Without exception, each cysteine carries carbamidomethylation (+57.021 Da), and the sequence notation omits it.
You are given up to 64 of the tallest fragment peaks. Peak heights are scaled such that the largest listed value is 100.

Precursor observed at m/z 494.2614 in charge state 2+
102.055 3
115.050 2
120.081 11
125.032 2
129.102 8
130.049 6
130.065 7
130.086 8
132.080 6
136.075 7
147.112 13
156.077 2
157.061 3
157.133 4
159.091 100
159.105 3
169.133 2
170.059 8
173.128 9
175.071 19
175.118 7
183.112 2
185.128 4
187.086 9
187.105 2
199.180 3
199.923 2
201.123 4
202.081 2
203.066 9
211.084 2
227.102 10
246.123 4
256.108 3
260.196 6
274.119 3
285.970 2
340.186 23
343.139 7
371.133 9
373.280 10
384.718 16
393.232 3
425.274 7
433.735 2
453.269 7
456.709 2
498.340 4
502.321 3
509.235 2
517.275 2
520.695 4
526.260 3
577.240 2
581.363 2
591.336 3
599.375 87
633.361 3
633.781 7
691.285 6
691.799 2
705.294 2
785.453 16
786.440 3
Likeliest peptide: DSWPELIK - 99%
Mods: none | Error: +1.0 ppm | Matched intensity: 68% | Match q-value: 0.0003
Identified fragments:
- 102.055: immonium E
- 129.102: y1-H2O
- 130.086: y1-NH3
- 147.112: y1
- 159.091: immonium W
- 175.071: a2
- 203.066: b2
- 227.102: PE internal
- 246.123: SW-CO internal
- 256.108: SW-H2O internal
- 260.196: y2
- 274.119: SW internal
- 340.186: PEL internal
- 371.133: b3-H2O
- 373.280: y3
- 384.718: y6-NH3(2+)
- 393.232: y6(2+)
- 453.269: PELI internal
- 502.321: y4
- 581.363: y5-H2O
- 599.375: y5
- 785.453: y6

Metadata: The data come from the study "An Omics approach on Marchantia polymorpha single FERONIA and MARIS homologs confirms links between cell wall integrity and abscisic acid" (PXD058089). The biological source of the sample is Marchantia polymorpha. Experimental condition: run type: fraction series; material: thallus with rhizoids; pooled conditions: Tak-1, Tak-2, Mpfer-1, Mpmri-1; extract: strong cation exchange fractionation; fraction: SCX fraction 6. Protease for the digest: trypsin. The instrument was Q Exactive Plus, and the fragmentation method was HCD.